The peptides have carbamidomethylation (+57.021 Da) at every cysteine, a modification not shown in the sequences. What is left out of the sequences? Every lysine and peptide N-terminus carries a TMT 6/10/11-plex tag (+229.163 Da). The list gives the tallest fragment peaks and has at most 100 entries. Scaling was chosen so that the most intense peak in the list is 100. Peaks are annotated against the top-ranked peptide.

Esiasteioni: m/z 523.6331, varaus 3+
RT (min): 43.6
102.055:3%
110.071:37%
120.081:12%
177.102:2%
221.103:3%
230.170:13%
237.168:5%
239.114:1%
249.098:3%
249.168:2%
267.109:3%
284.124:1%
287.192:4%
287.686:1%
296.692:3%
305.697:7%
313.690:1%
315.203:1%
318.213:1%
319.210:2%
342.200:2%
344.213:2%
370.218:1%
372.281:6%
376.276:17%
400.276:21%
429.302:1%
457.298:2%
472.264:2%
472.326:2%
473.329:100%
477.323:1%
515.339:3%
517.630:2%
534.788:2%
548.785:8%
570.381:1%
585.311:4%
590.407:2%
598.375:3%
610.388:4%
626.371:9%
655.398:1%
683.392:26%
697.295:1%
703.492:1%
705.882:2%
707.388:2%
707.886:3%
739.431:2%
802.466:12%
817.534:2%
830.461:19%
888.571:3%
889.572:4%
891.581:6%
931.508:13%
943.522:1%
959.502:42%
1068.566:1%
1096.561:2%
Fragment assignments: imm(E) (102.055); imm(H) (110.071); imm(F) (120.081); tag ion (230.170); y2++ (237.168); internal EH-CO (239.114); internal EH-H2O (249.098); internal EH (267.109); internal PEG (284.124); b1 (287.192); y3++ (305.697); y4++ (370.218); a2 (372.281); y1 (376.276); b2 (400.276); y6++ (472.264); y2 (473.329); p-H2O+++ (517.630); b8++ (548.785); y8++ (585.311); a4 (598.375); y3 (610.388); b4 (626.371); a5 (655.398); b5 (683.392); internal PEGFEH (697.295); y4 (739.431); a6 (802.466); b6 (830.461); a7 (931.508); y6 (943.522); b7 (959.502); a8 (1068.566); b8 (1096.561)
Best candidate: GLPEGFEHPK
Est. probability: 99%
Also possible: none close
Error: +0.7 ppm
Share of listed intensity explained: 87%
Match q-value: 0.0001
Measured neutral mass: 1567.877 Da

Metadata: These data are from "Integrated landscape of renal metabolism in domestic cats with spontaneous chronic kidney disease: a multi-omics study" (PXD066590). Sample origin: Felis catus. Experimental condition: material: kidney medulla. Proteolytic enzyme: trypsin. The instrument was Orbitrap Fusion Lumos.